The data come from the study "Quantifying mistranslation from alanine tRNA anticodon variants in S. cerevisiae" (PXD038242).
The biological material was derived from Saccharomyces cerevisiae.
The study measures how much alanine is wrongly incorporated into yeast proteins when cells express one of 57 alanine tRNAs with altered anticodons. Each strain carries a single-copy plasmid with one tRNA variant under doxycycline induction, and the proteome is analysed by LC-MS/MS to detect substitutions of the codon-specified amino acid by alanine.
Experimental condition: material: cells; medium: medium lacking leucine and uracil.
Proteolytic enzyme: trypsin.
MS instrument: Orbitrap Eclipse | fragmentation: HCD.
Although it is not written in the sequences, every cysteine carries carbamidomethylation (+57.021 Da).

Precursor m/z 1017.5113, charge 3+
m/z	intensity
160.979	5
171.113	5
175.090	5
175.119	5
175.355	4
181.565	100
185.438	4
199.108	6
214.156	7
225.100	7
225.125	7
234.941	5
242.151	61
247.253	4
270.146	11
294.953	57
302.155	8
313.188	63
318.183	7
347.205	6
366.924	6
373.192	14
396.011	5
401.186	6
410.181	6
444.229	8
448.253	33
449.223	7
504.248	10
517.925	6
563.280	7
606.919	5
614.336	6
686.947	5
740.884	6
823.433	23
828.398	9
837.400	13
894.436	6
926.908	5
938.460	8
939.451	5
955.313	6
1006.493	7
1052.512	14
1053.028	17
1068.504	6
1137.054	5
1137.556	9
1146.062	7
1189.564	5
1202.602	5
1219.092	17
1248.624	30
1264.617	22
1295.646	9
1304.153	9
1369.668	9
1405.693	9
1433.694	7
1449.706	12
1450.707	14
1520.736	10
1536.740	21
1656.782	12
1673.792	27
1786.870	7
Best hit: AK(ac)AMK(ac)FADGFLIH(ox)SGQPVNDFIDTATR [55%]; alternatively AK(ac)AMK(ac)FADGFLIHSGQP(ox)VNDFIDTATR [35%]
Localization is not certain.
Species: Saccharomyces cerevisiae
Fragment matches, taking the likeliest candidate: 313.188 b3; 242.151 b2; 448.253 y4; 1248.624 y11; 1673.792 y15; 823.433 y7; 1219.092 y22++; 373.192 internal-K(ac)AM; 1052.512 y9; 837.400 y15++; 1520.736 y14; 504.248 internal-K(ac)FAD; 1295.646 y23-NH3++; 1304.153 y23++; 1369.668 y24++; 1137.556 y21-NH3++ isotope; 828.398 y15-H2O++; 444.229 b4; 938.460 y8; 302.155 internal-MK(ac); 1786.870 y16; 225.125 b2-NH3; 214.156 a2; 1433.694 y13; 318.183 internal-K(ac)F; 449.223 internal-MK(ac)F; 563.280 y5; 614.336 b5; 347.205 y3; 1137.054 y21-NH3++; 175.119 y1